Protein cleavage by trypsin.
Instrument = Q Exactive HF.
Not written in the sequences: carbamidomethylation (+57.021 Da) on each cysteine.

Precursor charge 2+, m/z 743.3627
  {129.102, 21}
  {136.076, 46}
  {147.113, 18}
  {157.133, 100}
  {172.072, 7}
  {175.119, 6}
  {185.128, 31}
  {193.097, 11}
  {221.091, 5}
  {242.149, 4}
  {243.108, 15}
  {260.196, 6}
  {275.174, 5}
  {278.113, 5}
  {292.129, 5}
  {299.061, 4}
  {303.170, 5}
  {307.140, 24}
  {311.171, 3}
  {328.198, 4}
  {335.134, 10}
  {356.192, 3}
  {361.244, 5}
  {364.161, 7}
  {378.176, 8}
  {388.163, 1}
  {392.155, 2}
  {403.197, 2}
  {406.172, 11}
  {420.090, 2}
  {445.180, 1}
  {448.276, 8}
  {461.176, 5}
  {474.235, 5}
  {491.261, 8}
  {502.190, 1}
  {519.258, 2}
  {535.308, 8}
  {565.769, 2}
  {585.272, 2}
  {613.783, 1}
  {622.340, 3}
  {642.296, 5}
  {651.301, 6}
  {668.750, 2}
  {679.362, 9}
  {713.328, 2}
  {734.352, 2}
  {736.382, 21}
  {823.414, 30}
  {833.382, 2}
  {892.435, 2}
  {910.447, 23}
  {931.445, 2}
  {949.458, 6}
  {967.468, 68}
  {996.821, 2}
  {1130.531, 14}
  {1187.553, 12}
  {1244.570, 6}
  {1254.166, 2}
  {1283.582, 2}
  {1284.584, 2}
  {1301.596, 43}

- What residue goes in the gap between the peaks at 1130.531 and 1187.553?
  Difference 57.022, in line with glycine (G) (residue mass 57.021).

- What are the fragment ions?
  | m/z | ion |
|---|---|
| 157.133 | a2 |
| 967.468 | y11 |
| 136.076 | imm. Y |
| 1301.596 | y15 |
| 185.128 | b2 |
| 823.414 | y9 |
| 910.447 | y10 |
| 736.382 | y8 |
| 129.102 | y1-H2O |
| 147.113 | y1 |
| 1130.531 | y12 |
| 1187.553 | y13 |
| 193.097 | int GY-CO |
| 335.134 | int GGGY |
| 679.362 | y7 |
| 448.276 | y4 |
| 491.261 | a6 |
| 535.308 | y5 |
| 172.072 | int GGG |
| 1244.570 | y14 |
| 260.196 | y2 |
| 949.458 | y11-H2O |
| 651.301 | y15++ |
| 642.296 | y15-H2O++ |
| 361.244 | y3 |
| 278.113 | int GGY |
| 221.091 | int GY |
| 242.149 | b3 |
| 328.198 | a5 |
| 356.192 | b5 |
| 622.340 | y6 |
| 1284.584 | y15-H2O 13C |
| 565.769 | y12++ |
| 734.352 | p-H2O++ |
| 892.435 | y10-H2O |
| 585.272 | y13-H2O++ |
| 519.258 | b6 |
| 1283.582 | y15-H2O |
| 613.783 | y14-H2O++ |

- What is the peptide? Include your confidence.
  AIGGGYGSSGGSSSTIK
Certainty: confident

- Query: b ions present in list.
  b2, b3, b5 and b6.

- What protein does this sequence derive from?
  IF rod domain-containing protein (LOC108633262, A0A452FDX9), residues 530 to 546 (other genes whose proteins hold it: 1).

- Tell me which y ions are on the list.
  y1, y2, y3, y4, y5, y6, y7, y8, y9, y10, y11, y12, y13, y14 and y15.